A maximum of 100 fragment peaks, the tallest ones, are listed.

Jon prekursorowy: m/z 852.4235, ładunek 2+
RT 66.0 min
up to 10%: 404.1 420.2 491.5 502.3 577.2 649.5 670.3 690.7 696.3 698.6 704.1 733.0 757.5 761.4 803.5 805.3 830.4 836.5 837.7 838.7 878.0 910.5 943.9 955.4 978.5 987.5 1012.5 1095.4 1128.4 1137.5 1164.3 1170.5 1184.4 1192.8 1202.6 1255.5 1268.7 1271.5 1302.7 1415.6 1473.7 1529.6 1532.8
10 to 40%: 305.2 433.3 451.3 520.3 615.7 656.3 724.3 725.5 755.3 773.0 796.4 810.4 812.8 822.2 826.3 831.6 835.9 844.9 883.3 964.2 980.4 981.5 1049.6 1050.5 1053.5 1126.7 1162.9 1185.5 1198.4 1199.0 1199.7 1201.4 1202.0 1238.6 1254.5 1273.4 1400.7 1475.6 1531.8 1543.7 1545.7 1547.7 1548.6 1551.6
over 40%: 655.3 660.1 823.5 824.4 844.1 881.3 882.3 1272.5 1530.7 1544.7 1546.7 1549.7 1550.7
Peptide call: [TMTpro]-QSGFVPESMFDR, high, 99%
Modifications: a TMTpro tag on the N-terminus; Elemental formula: C69[13C]7H115N17[15N]2O23S; Calculated monoisotopic mass: 1702.8309 Da; Mass error: +0.9 ppm; Share of listed intensity explained: 16%; Backbone bonds with an ion: 7 of 11; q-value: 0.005; Protein match: Chromodomain-helicase-DNA-binding protein 7 (CHD7, Q9P2D1); Position in protein: 2691-2702; Organism: Homo sapiens; Measured neutral mass: 1702.832 Da; Order not shown by the fragments: P6-E7, S8-D11
Ion assignments: 881.3 y(7), 823.5 b(5), 655.3 y(5), 724.3 b(4), 433.3 b(1), 1049.6 b(7), 980.4 y(8), 520.3 b(2), 1271.5 y(11), 577.2 b(3), 696.3 a(4), 805.3 b(5)-18, 1529.6 b(11), 502.3 b(2)-18, 1184.4 y(10), 420.2 y(3)-17

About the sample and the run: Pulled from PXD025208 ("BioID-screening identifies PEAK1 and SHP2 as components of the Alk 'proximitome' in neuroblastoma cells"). The sample derives from Homo sapiens. The sample: strain: neuroblastoma cell line expressing inducible ALK-BirA*; material: cells; extract: streptavidin pull-down of biotinylated proteins. Protein digestion was performed with trypsin. The instrument in this experiment was Orbitrap Fusion Lumos; ions were fragmented by CID. Fragment masses are of low resolution, good to about 0.5 m/z.